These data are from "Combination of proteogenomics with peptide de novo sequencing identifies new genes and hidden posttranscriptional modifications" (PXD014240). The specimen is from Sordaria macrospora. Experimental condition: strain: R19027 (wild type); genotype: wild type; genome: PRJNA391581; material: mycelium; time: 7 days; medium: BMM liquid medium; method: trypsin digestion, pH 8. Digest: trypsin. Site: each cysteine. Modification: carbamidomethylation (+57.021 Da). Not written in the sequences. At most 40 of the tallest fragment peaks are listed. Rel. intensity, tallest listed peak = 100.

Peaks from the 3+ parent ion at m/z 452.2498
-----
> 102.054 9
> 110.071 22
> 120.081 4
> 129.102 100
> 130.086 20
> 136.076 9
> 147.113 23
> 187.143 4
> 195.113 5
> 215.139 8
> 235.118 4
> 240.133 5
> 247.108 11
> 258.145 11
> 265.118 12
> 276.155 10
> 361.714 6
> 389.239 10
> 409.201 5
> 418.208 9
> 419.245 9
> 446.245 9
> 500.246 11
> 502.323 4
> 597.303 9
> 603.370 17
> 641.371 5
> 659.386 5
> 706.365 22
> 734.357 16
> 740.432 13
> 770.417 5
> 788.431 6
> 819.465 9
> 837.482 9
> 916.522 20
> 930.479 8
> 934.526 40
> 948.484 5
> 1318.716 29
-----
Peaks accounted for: 102.054 [a1], 110.071 [imm. H], 129.102 [y1-H2O], 130.086 [y1-NH3], 136.076 [imm. Y], 147.113 [y1], 187.143 [int TI-CO], 195.113 [int PP], 215.139 [int TI], 235.118 [int PH], 258.145 [y2-H2O], 265.118 [a2], 276.155 [y2], 361.714 [y6-H2O++], 389.239 [y3], 418.208 [b7-H2O++], 419.245 [y7++], 446.245 [p-H2O+++], 500.246 [b4-H2O], 502.323 [y4], 597.303 [b5-H2O], 603.370 [y5], 659.386 [int PPHTII], 734.357 [b6-H2O], 740.432 [y6], 819.465 [y7-H2O], 837.482 [y7], 916.522 [y8-H2O]
Candidate: EYKPPHTIIEK (confidence 99%)
Mass error: -1.2 ppm; Explained intensity: 73%; Cleavages seen: 7 of 10; Residues the ladder does not order: E1-P4